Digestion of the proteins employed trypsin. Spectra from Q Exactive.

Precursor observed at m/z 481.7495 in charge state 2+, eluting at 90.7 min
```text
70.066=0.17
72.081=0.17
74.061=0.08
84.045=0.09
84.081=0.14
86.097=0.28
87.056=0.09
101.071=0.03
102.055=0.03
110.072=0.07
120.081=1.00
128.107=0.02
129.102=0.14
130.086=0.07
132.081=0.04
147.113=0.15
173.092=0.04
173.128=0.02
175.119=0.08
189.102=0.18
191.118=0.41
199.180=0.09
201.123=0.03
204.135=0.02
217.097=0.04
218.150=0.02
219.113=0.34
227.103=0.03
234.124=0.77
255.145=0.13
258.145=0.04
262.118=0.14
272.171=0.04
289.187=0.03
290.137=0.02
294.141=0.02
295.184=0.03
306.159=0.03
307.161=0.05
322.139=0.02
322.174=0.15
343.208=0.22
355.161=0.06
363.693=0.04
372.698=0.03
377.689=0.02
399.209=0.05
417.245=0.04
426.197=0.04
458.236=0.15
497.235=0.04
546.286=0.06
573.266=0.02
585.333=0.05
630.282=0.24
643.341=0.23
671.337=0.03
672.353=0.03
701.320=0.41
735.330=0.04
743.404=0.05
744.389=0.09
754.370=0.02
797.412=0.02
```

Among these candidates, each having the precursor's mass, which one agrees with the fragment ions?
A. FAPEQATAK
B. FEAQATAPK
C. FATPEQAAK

Answer C: FATPEQAAK. The b and y ions that match come to 6 for A, 1 for B and 10 for C.

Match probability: 99%
Identified fragments: 70.066 = P immonium, 74.061 = T immonium, 84.045 = E-H2O immonium, 84.081 = K-NH3 immonium, 101.071 = Q immonium, 102.055 = E immonium, 120.081 = F immonium, 129.102 = y1-H2O, 130.086 = y1-NH3, 147.113 = y1, 191.118 = a2, 201.123 = y2-NH3, 218.150 = y2, 219.113 = b2, 289.187 = y3, 322.174 = y6++, 355.161 = int(PEQ), 363.693 = y7-H2O++, 372.698 = y7++, 417.245 = y4, 426.197 = int(PEQA), 497.235 = int(PEQAA), 546.286 = y5, 643.341 = y6, 744.389 = y7, 797.412 = y8-H2O